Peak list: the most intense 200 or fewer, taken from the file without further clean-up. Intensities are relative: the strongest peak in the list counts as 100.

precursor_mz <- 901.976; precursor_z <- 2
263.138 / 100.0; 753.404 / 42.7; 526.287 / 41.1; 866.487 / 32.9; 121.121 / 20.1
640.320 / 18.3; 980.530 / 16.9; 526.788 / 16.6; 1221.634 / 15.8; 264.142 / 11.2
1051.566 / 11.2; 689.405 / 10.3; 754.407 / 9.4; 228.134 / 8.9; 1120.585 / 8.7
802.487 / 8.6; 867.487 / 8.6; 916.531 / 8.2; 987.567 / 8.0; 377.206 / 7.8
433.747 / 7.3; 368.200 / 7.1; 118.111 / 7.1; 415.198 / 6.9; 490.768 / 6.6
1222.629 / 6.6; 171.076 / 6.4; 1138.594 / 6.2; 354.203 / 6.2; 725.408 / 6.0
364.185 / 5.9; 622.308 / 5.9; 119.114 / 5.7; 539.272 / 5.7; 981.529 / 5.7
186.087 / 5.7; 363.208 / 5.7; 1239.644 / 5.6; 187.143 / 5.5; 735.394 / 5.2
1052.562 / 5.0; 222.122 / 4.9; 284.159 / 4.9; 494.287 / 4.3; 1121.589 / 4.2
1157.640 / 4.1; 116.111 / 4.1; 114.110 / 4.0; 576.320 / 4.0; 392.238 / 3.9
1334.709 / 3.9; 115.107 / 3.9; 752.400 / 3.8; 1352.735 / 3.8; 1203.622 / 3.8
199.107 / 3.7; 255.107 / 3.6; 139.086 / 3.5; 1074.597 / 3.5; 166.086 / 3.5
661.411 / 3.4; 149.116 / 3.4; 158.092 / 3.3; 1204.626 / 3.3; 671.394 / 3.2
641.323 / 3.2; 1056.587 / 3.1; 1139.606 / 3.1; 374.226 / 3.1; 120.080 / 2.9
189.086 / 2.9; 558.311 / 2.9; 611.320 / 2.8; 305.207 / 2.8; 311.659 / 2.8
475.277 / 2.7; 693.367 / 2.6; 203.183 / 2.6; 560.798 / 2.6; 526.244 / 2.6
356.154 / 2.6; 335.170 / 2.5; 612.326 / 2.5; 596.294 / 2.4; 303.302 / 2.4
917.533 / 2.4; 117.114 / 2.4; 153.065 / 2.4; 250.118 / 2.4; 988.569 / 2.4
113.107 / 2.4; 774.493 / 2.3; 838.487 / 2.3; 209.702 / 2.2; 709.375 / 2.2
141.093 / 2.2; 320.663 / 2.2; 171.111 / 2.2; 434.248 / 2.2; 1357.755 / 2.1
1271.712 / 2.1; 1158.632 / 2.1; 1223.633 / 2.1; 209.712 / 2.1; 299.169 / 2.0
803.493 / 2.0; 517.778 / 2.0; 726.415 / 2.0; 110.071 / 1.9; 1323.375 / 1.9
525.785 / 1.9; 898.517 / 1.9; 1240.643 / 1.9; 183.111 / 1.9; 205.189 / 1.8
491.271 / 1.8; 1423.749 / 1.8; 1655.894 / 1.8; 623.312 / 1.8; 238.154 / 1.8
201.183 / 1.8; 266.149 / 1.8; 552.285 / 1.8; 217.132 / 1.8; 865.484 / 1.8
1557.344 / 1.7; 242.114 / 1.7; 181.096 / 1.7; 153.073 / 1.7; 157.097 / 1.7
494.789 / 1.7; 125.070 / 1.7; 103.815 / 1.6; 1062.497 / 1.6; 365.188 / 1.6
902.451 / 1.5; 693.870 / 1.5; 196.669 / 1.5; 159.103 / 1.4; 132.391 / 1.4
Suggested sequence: (itraq8)-SM(ox)TIINASTISTPF (0.99)
Chemical formula: C72[13C]7H131N18[15N]O26S
Calculated mass: 1801.9439 Da
Explained intensity: 65%
Cleavages seen: 13 of 13
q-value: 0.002
Observed mass: 1801.937 Da
Cleavage: one end was not made by the enzyme
Order not shown by the fragments: none
Peak assignments: 166.086 (y1); 263.138 (y2); 364.185 (y3); 392.238 (b1); 539.272 (b2); 640.320 (b3); 753.404 (b4); 866.487 (b5); 980.530 (b6); 1051.566 (b7); 1138.594 (b8); 1239.644 (b9); 1352.735 (b10); 475.277 (b2-CH4SO); 576.320 (b3-CH4SO); 622.308 (b3-H2O); 689.405 (b4-CH4SO); 735.394 (b4-H2O); 802.487 (b5-CH4SO); 916.531 (b6-CH4SO); 987.567 (b7-CH4SO); 1074.597 (b8-CH4SO); 1120.585 (b8-H2O); 1221.634 (b9-H2O); 1334.709 (b10-H2O); 725.408 (a4); 838.487 (a5); 158.092 (internal NA-CO); 171.076 (internal ST-H2O); 171.111 (internal TP-CO); 181.096 (internal TP-H2O); 186.087 (internal NA); 189.086 (internal ST); 199.107 (internal TP); 228.134 (internal IN); 299.169 (internal INA); 305.207 (tag ion); 113.107 (reporter); 114.110 (reporter); 115.107 (reporter); 116.111 (reporter); 117.114 (reporter); 118.111 (reporter); 119.114 (reporter); 121.121 (reporter); 264.142 (y2 M+1); 365.188 (y3 M+1); 623.312 (b3-H2O M+1); 641.323 (b3 M+1); 726.415 (a4 M+1); 754.407 (b4 M+1); 803.493 (b5-CH4SO M+1); 867.487 (b5 M+1); 917.533 (b6-CH4SO M+1); 981.529 (b6 M+1); 988.569 (b7-CH4SO M+1); 1052.562 (b7 M+1); 1121.589 (b8-H2O M+1); 1139.606 (b8 M+1); 1222.629 (b9-H2O M+1); 1223.633 (b9-H2O M+2); 1240.643 (b9 M+1)

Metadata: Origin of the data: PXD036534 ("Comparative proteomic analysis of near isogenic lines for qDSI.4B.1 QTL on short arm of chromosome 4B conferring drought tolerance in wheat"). This sample is of Triticum aestivum origin. The sample: strain: near-isogenic line pair qDSI.4B.1-8; material: flag leaf; time: 7 days after anthesis; fraction: 8. The peptides result from digestion with trypsin. The instrument in this experiment was Q Exactive HF.